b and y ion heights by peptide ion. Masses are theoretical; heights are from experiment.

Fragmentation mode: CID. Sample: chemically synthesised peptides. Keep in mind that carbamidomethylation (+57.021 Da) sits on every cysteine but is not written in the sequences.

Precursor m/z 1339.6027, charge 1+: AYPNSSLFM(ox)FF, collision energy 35
446.203 [1%] b(4)
460.190 [1%] y(3)
533.235 [1%] b(5)
607.258 [3%] y(4)
620.267 [1%] b(6)
720.343 [2%] y(5)
733.352 [4%] b(7)
807.375 [2%] y(6)
880.420 [6%] b(8)
894.407 [2%] y(7)
1008.450 [1%] y(8)
1027.455 [9%] b(9)
1105.502 [100%] y(9)
1174.524 [18%] b(10)
1268.566 [1%] y(10)

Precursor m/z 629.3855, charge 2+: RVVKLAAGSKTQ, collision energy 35
248.124 [7%] y(2)
256.177 [1%] b(2)
296.158 [1%] y(6)^2
334.234 [1%] b(6)^2
355.245 [6%] b(3)
369.753 [1%] b(7)^2
376.219 [7%] y(3)
388.219 [1%] y(8)^2
398.264 [1%] b(8)^2
441.780 [2%] b(9)^2
452.267 [1%] y(9)^2
463.251 [3%] y(4)
483.340 [10%] b(4)
501.801 [4%] y(10)^2
505.827 [100%] b(10)^2
520.273 [10%] y(5)
551.335 [1%] y(11)^2
556.351 [60%] b(11)^2
591.310 [9%] y(6)
596.424 [13%] b(5)
662.347 [9%] y(7)
667.461 [15%] b(6)
738.498 [18%] b(7)
775.431 [5%] y(8)
795.520 [10%] b(8)
882.552 [10%] b(9)
903.526 [4%] y(9)
1002.594 [5%] y(10)
1010.647 [27%] b(10)
1101.663 [2%] y(11)
1111.695 [4%] b(11)

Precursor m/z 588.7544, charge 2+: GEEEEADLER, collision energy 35
175.119 [9%] y(1)
187.071 [19%] b(2)
304.162 [36%] y(2)
316.114 [16%] b(3)
366.680 [3%] y(6)^2
417.246 [33%] y(3)
431.201 [1%] y(7)^2
445.157 [28%] b(4)
495.722 [71%] y(8)^2
532.273 [77%] y(4)
560.244 [10%] y(9)^2
574.199 [49%] b(5)
603.310 [100%] y(5)
645.236 [43%] b(6)
732.352 [76%] y(6)
760.263 [20%] b(7)
861.395 [56%] y(7)
873.347 [29%] b(8)
990.437 [38%] y(8)
1002.390 [31%] b(9)

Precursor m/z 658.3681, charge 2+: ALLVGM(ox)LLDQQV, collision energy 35
185.128 [1%] b(2)
246.145 [10%] y(2)
298.213 [23%] b(3)
374.203 [8%] y(3)
397.281 [30%] b(4)
454.302 [5%] b(5)
489.230 [46%] y(4)
601.338 [52%] b(6)
602.314 [36%] y(5)
714.422 [33%] b(7)
715.398 [43%] y(6)
827.506 [100%] b(8)
862.434 [4%] y(7)
919.455 [56%] y(8)
942.533 [28%] b(9)
1018.524 [19%] y(9)
1070.591 [25%] b(10)
1131.608 [1%] y(10)
1198.650 [8%] b(11)
1244.692 [1%] y(11)

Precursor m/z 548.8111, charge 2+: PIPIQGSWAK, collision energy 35
211.144 [17%] b(2)
218.150 [1%] y(2)
308.197 [1%] b(3)
395.216 [1%] y(7)^2
404.229 [1%] y(3)
421.281 [1%] b(4)
443.743 [52%] y(8)^2
491.261 [1%] y(4)
500.285 [2%] y(9)^2
606.361 [1%] b(6)
676.341 [3%] y(6)
693.393 [1%] b(7)
789.425 [1%] y(7)
879.472 [1%] b(8)
886.478 [100%] y(8)
950.509 [1%] b(9)
999.562 [1%] y(9)

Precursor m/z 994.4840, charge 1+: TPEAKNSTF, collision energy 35
328.150 [6%] b(3)
354.166 [1%] y(3)
399.187 [26%] b(4)
468.209 [1%] y(4)
527.282 [61%] b(5)
596.304 [33%] y(5)
641.325 [31%] b(6)
667.341 [97%] y(6)
728.357 [52%] b(7)
796.384 [34%] y(7)
829.405 [100%] b(8)
893.436 [11%] y(8)

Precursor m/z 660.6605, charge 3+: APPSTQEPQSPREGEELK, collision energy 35
260.197 [28%] y(2)
266.150 [7%] b(3)
353.182 [8%] b(4)
389.239 [5%] y(3)
454.230 [8%] b(5)
479.254 [8%] y(8)^2
518.282 [1%] y(4)
522.770 [10%] y(9)^2
575.304 [2%] y(5)
582.288 [16%] b(6)
635.325 [71%] y(11)^2
638.818 [9%] b(12)^2
699.847 [42%] y(12)^2
703.339 [1%] b(13)^2
704.346 [2%] y(6)
711.331 [29%] b(7)
731.850 [1%] b(14)^2
763.876 [56%] y(13)^2
796.371 [5%] b(15)^2
808.384 [2%] b(8)
814.400 [64%] y(14)^2
857.916 [80%] y(15)^2
860.447 [4%] y(7)
860.892 [100%] b(16)^2
917.434 [22%] b(17)^2
936.442 [4%] b(9)
954.969 [12%] y(17)^2
957.500 [3%] y(8)
1023.474 [2%] b(10)
1044.532 [2%] y(9)
1269.643 [5%] y(11)

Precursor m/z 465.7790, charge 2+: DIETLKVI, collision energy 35
132.102 [1%] y(1)
229.118 [38%] b(2)
231.170 [22%] y(2)
287.202 [1%] y(5)^2
350.697 [1%] b(6)^2
351.723 [7%] y(6)^2
358.161 [15%] b(3)
359.265 [20%] y(3)
400.232 [4%] b(7)^2
408.265 [2%] y(7)^2
459.209 [2%] b(4)
472.349 [10%] y(4)
572.293 [21%] b(5)
573.397 [45%] y(5)
700.388 [10%] b(6)
702.440 [100%] y(6)
799.456 [21%] b(7)
815.524 [1%] y(7)

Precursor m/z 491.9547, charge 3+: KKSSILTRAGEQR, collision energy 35
152.092 [1%] y(2)^2
175.119 [3%] y(1)
216.134 [2%] b(4)^2
245.124 [1%] y(4)^2
257.197 [3%] b(2)
272.676 [1%] b(5)^2
303.178 [30%] y(2)
329.218 [1%] b(6)^2
344.229 [1%] b(3)
358.694 [2%] y(6)^2
379.742 [1%] b(7)^2
409.217 [2%] y(7)^2
431.261 [2%] b(4)
432.220 [1%] y(3)
457.793 [3%] b(8)^2
465.759 [10%] y(8)^2
489.242 [1%] y(4)
521.822 [1%] b(10)^2
522.301 [6%] y(9)^2
544.345 [7%] b(5)
560.279 [3%] y(5)
565.817 [11%] y(10)^2
586.343 [23%] b(11)^2
609.333 [88%] y(11)^2
650.373 [3%] b(12)^2
673.381 [100%] y(12)^2
716.380 [1%] y(6)
758.477 [1%] b(7)
817.427 [1%] y(7)
914.578 [1%] b(8)
930.512 [1%] y(8)
985.615 [1%] b(9)
1042.637 [1%] b(10)
1043.596 [4%] y(9)
1130.628 [1%] y(10)
1171.679 [1%] b(11)

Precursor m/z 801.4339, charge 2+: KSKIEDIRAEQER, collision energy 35
304.162 [1%] y(2)
344.229 [2%] b(3)
351.195 [1%] b(6)^2
432.220 [19%] y(3)
451.246 [28%] y(7)^2
457.313 [2%] b(4)
508.760 [8%] y(8)^2
521.306 [1%] b(9)^2
561.263 [5%] y(4)
573.281 [6%] y(9)^2
585.828 [1%] b(10)^2
586.356 [7%] b(5)
629.823 [6%] y(10)^2
632.300 [28%] y(5)
649.857 [3%] b(11)^2
693.870 [18%] y(11)^2
701.383 [79%] b(6)
714.378 [6%] b(12)^2
737.386 [34%] y(12)^2
788.401 [2%] y(6)
814.467 [4%] b(7)
901.485 [100%] y(7)
970.568 [10%] b(8)
1016.512 [14%] y(8)
1041.605 [2%] b(9)
1145.555 [4%] y(9)
1170.648 [26%] b(10)
1258.639 [1%] y(10)
1298.706 [3%] b(11)
1386.734 [1%] y(11)
1427.749 [32%] b(12)
1473.766 [1%] y(12)

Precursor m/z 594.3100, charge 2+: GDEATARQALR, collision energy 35
173.056 [1%] b(2)
175.119 [2%] y(1)
288.203 [1%] y(2)
302.098 [1%] b(3)
322.204 [1%] y(5)^2
351.164 [1%] b(7)^2
357.722 [1%] y(6)^2
359.240 [1%] y(3)
373.135 [1%] b(4)
408.246 [1%] y(7)^2
415.194 [1%] b(8)^2
443.764 [15%] y(8)^2
450.712 [1%] b(9)^2
474.183 [1%] b(5)
487.299 [4%] y(4)
507.254 [1%] b(10)^2
508.286 [100%] y(9)^2
545.220 [1%] b(6)
565.799 [4%] y(10)^2
643.400 [1%] y(5)
701.321 [2%] b(7)
714.437 [1%] y(6)
815.485 [1%] y(7)
829.380 [1%] b(8)
886.522 [1%] y(8)
900.417 [2%] b(9)
1013.501 [7%] b(10)
1015.564 [1%] y(9)

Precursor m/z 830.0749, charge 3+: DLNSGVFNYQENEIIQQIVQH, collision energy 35
284.135 [6%] y(2)
312.677 [1%] y(5)^2
343.161 [4%] b(3)
376.706 [3%] y(6)^2
383.204 [56%] y(3)
430.193 [5%] b(4)
433.248 [7%] y(7)^2
487.215 [5%] b(5)
489.790 [4%] y(8)^2
496.288 [18%] y(4)
554.311 [3%] y(9)^2
586.283 [26%] b(6)
611.333 [4%] y(10)^2
624.346 [25%] y(5)
675.854 [6%] y(11)^2
733.352 [16%] b(7)
739.884 [20%] y(12)^2
752.405 [46%] y(6)
821.415 [14%] y(13)^2
847.394 [9%] b(8)
865.489 [53%] y(7)
878.437 [26%] y(14)^2
951.971 [100%] y(15)^2
978.573 [16%] y(8)
1001.505 [16%] y(16)^2
1010.458 [13%] b(9)
1030.016 [12%] y(17)^2
1073.532 [35%] y(18)^2
1107.616 [7%] y(9)
1130.553 [23%] y(19)^2
1138.516 [14%] b(10)
1221.659 [4%] y(10)
1267.559 [6%] b(11)
1350.701 [3%] y(11)
1381.602 [1%] b(12)
1478.760 [1%] y(12)
1510.645 [11%] b(13)
1623.729 [7%] b(14)
1736.813 [5%] b(15)
1755.866 [1%] y(14)
1864.871 [2%] b(16)

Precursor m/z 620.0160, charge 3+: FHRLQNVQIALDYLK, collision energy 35
212.134 [1%] y(3)^2
221.121 [1%] b(3)^2
260.197 [2%] y(2)
285.135 [10%] b(2)
326.189 [1%] y(5)^2
341.693 [8%] b(5)^2
361.708 [1%] y(6)^2
398.714 [31%] b(6)^2
418.250 [2%] y(7)^2
423.260 [13%] y(3)
441.236 [5%] b(3)
448.248 [100%] b(7)^2
482.279 [4%] y(8)^2
512.278 [89%] b(8)^2
531.813 [3%] y(9)^2
538.287 [12%] y(4)
554.320 [4%] b(4)
568.820 [57%] b(9)^2
604.338 [21%] b(10)^2
651.371 [28%] y(5)
660.880 [10%] b(11)^2
682.378 [9%] b(5)
718.394 [24%] b(12)^2
722.408 [81%] y(6)
787.457 [53%] y(13)^2
796.421 [13%] b(6)
799.926 [16%] b(13)^2
835.492 [80%] y(7)
856.468 [15%] b(14)^2
895.490 [17%] b(7)
963.551 [52%] y(8)
1023.548 [7%] b(8)
1062.619 [3%] y(9)
1136.632 [1%] b(9)
1176.662 [3%] y(10)
1207.669 [1%] b(10)
1304.721 [1%] y(11)

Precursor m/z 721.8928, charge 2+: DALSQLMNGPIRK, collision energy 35
300.155 [14%] b(3)
303.214 [12%] y(2)
342.711 [2%] y(6)^2
387.187 [11%] b(4)
408.231 [3%] y(7)^2
416.298 [2%] y(3)
464.773 [5%] y(8)^2
513.351 [25%] y(4)
515.246 [9%] b(5)
528.803 [13%] y(9)^2
570.372 [61%] y(5)
572.319 [59%] y(10)^2
628.330 [73%] b(6)
628.861 [73%] y(11)^2
664.379 [82%] y(12)^2
684.415 [73%] y(6)
759.371 [9%] b(7)
815.456 [100%] y(7)
873.413 [5%] b(8)
928.540 [79%] y(8)
930.435 [14%] b(9)
1027.488 [1%] b(10)
1056.598 [35%] y(9)
1140.572 [5%] b(11)
1143.630 [54%] y(10)
1256.714 [2%] y(11)
1296.673 [17%] b(12)
1327.751 [1%] y(12)